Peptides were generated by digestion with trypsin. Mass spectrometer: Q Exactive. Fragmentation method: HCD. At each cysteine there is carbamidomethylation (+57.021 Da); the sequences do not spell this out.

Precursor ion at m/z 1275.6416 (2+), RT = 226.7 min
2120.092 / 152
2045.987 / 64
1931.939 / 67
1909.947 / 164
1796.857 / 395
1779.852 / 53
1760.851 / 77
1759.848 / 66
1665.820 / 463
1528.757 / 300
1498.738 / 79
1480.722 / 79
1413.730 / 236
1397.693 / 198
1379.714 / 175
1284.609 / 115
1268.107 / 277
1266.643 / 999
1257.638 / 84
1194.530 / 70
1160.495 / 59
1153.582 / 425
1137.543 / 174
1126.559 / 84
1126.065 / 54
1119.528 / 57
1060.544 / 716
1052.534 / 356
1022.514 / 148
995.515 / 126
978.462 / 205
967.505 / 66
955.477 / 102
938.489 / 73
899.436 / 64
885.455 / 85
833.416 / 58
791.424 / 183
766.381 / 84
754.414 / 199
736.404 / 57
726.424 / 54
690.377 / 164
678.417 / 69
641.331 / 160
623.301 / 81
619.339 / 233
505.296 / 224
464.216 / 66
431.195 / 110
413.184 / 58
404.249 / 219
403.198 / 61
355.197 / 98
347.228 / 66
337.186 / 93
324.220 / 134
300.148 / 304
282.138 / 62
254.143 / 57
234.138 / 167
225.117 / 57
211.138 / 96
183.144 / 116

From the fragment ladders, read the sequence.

Given a precursor m/z of 1275.6416 and a charge of 2+, the neutral mass equals 2549.269 Da.

Stepping through the y ions from the C-terminus, beginning from water plus a proton (19.018):
y 347.228: +328.210 = an open gap
y 404.249: +57.021 = G
y 505.296: +101.047 = T
y 619.339: +114.043 = N
y 690.377: +71.038 = A
y 791.424: +101.047 = T
y 938.489: +147.065 = F
y 995.515: +57.026 = G
y 1052.534: +57.019 = G
y 1153.582: +101.048 = T
y 1413.730: +260.148 = a gap that may be F + L/I (this step gives no order)
y 1528.757: +115.027 = D
y 1665.820: +137.063 = H
y 1796.857: +131.037 = M
y 1909.947: +113.090 = L/I
y 2120.092: +210.145 = a gap that may be L/I + P (this step gives no order)
Difference between MH+ and the last y ion: 430.18 = an open gap

Reading from the N-terminal end, the b series starts at a proton (1.007):
b 431.195: +430.188 = an open gap
b 641.331: +210.136 = a gap that may be L/I + P (this step gives no order)
b 754.414: +113.083 = L/I
b 885.455: +131.041 = M
b 1022.514: +137.059 = H
b 1137.543: +115.029 = D
b 1284.609: +147.066 = F
b 1397.693: +113.084 = L/I
b 1498.738: +101.045 = T
b 1759.848: +261.110 = a gap that may be F + N (this step gives no order)
b 1931.939: +172.091 = a gap that may be A + T (this step gives no order)
b 2045.987: +114.048 = N

From these steps alone: [430.188 Da][210.136 Da]LMHDFLTGGFTANTG[328.210 Da]. L = Leu or Ile.

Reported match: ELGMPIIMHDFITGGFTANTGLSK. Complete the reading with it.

Gap 430.188 -> ELGM (430.189)
Gap 210.136 -> PI (210.137)
Gap 328.210 -> LSK (328.211)
Total: 2549.266 Da calculated, 2549.269 Da from the precursor.

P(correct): 0.99
Peaks accounted for: [(347.228, "y3"), (403.198, "a4"), (404.249, "y4"), (413.184, "b4-H2O"), (431.195, "b4"), (505.296, "y5"), (619.339, "y6"), (641.331, "b6"), (690.377, "y7"), (726.424, "a7"), (736.404, "b7-H2O"), (754.414, "b7"), (791.424, "y8"), (833.416, "y16++"), (885.455, "b8"), (938.489, "y9"), (955.477, "y18++"), (995.515, "y10"), (1022.514, "b9"), (1052.534, "y11"), (1060.544, "y20++"), (1119.528, "b10-H2O"), (1126.065, "y21++"), (1126.559, "y21++ iso1"), (1137.543, "b10"), (1153.582, "y12"), (1266.643, "parent-H2O++"), (1284.609, "b11"), (1397.693, "b12"), (1413.730, "y14"), (1480.722, "b13-H2O"), (1498.738, "b13"), (1528.757, "y15"), (1665.820, "y16"), (1759.848, "b16"), (1760.851, "b16 iso1"), (1796.857, "y17"), (1909.947, "y18"), (1931.939, "b18"), (2045.987, "b19"), (2120.092, "y20")]